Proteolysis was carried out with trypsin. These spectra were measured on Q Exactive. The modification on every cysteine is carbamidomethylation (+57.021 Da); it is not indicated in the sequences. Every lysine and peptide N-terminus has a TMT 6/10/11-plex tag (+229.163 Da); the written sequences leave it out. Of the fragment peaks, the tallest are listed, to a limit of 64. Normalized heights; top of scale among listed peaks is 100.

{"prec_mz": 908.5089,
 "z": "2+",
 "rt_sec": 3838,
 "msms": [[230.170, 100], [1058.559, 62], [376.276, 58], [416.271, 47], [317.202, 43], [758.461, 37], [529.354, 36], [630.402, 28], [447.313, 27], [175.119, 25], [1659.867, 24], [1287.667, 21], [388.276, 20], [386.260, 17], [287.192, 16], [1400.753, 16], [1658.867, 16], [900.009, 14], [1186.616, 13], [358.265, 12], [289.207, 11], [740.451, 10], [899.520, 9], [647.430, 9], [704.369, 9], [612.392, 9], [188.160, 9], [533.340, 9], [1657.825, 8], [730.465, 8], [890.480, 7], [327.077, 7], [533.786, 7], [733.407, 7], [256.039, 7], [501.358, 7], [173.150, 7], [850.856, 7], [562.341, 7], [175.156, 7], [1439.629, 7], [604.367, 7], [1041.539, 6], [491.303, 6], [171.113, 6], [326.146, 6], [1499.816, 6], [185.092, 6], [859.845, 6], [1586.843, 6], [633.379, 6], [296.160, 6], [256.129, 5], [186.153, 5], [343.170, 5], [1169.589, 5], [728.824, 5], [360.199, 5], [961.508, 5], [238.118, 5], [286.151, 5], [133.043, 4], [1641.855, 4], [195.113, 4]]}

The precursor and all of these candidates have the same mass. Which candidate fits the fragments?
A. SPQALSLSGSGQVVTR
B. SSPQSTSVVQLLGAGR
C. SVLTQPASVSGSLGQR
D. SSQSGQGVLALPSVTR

C: SVLTQPASVSGSLGQR. Number of matched b and y ions: 4 for A, 4 for B, 14 for C and 3 for D.

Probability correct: 99%
Ion assignments:
ion	m/z
int LG	171.113
y1	175.119
cleaved tag	230.170
int PAS-H2O	238.118
int PAS	256.129
y2-NH3	286.151
a1	289.207
b1	317.202
y3-NH3	343.170
y3	360.199
a2	388.276
b2	416.271
a3	501.358
b3	529.354
b4-H2O	612.392
b4	630.402
y7	704.369
a5	730.465
b5-H2O	740.451
b5	758.461
y10	961.508
y11-NH3	1041.539
y11	1058.559
y12-NH3	1169.589
y12	1186.616
y13	1287.667
y14	1400.753
y15	1499.816